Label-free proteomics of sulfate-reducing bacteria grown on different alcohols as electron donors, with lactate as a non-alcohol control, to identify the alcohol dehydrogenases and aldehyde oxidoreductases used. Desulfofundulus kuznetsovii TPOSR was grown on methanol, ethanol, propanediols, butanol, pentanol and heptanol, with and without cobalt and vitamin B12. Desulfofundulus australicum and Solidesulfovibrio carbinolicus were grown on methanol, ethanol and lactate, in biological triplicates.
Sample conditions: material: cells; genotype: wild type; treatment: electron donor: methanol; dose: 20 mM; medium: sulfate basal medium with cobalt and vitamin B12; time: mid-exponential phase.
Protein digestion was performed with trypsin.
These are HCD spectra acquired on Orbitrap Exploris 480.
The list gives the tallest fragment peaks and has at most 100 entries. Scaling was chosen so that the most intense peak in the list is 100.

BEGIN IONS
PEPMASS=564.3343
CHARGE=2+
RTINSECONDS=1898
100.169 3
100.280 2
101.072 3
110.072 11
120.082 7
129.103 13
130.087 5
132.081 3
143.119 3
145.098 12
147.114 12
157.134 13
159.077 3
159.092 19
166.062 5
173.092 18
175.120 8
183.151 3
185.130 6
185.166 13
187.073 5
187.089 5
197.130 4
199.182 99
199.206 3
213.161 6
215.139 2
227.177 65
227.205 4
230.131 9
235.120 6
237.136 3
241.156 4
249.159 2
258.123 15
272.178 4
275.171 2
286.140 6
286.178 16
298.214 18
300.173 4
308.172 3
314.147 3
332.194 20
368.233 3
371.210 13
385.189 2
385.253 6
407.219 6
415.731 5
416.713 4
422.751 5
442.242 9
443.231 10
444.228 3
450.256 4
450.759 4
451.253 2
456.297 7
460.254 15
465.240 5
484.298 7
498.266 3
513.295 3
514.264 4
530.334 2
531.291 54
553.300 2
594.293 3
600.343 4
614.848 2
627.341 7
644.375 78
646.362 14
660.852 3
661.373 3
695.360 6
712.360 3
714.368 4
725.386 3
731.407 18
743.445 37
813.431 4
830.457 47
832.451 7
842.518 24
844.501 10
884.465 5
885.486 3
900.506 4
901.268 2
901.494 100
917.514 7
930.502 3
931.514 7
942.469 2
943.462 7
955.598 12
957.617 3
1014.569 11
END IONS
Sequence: LLAWLAQGQK
Assignment confidence: 99%
Formula: C53H86N14O13
Precursor error: +3.7 ppm
Matched intensity: 63%
Bond coverage: 9 of 9
Peak identities:
ion	m/z
y8	901.494
a2	199.182
y6	644.375
b2	227.177
y5	531.291
y7	830.457
y3	332.194
imm. W	159.092
b3	298.214
AW internal	258.123
y4	460.254
LAW internal	371.210
LA-CO internal	157.134
y1-H2O	129.103
y1	147.114
y9	1014.569
y4-NH3	443.231
AW-CO internal	230.131
y4-H2O	442.242
b4	484.298
a4	456.297
LA internal	185.130
y7-NH3++	407.219
y8-NH3	884.465
y1-NH3	130.087
y7++	415.731
WL-CO internal	272.178
WL internal	300.173
y5-NH3	514.264
y7-NH3	813.431
imm. Q	101.072
QGQ internal	314.147
y2	275.171
y8++	451.253